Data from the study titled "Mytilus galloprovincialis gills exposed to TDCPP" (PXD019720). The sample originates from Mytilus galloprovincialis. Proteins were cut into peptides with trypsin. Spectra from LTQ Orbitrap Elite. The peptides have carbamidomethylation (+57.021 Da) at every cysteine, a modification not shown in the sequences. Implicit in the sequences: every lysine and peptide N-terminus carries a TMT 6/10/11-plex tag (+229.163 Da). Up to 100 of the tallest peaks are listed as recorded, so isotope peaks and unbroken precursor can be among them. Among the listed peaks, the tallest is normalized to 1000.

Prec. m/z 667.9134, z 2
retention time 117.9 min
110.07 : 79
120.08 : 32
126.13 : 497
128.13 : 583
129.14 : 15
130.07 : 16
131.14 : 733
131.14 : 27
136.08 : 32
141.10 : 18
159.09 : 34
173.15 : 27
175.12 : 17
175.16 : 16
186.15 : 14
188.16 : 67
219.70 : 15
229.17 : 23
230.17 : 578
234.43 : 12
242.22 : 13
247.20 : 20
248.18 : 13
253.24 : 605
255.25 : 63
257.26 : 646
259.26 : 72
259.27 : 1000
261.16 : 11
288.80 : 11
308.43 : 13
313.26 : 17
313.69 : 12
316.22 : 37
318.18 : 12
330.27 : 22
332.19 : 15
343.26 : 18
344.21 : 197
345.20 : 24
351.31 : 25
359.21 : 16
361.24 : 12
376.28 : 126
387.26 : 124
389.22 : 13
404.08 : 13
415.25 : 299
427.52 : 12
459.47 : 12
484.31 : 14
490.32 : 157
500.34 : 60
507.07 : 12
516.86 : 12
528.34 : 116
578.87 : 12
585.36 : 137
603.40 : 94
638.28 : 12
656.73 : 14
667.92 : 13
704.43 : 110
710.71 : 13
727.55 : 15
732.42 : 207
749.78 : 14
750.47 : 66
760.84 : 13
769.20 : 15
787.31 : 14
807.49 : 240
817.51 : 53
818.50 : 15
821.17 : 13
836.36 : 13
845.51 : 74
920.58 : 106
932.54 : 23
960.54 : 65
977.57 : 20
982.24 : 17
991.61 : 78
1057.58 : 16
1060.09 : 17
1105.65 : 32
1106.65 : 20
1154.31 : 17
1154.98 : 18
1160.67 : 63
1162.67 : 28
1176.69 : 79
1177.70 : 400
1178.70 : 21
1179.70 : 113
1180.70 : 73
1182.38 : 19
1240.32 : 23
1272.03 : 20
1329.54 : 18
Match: NAIGFINK [firm]
PTMs: only the fixed ones; Elemental formula: C56[13C]8H105N13[15N]2O15; Calculated mass: 1333.8124 Da; Precursor error: -0.1 ppm; Matched intensity: 52%; Bond coverage: 7 of 7; Measured neutral mass: 1333.812 Da
Peak identities:
120.08 → immonium F
126.13 → reporter
128.13 → reporter
129.14 → reporter
131.14 → reporter
131.14 → reporter
230.17 → cleaved tag
316.22 → a1
318.18 → int(IGF)
344.21 → b1
376.28 → y1
387.26 → a2
389.22 → int(AIGF)
415.25 → b2
490.32 → y2
500.34 → a3
528.34 → b3
585.36 → b4
603.40 → y3
667.92 → precursor(2+)
704.43 → a5
732.42 → b5
750.47 → y4
807.49 → y5
817.51 → a6
845.51 → b6
920.58 → y6
991.61 → y7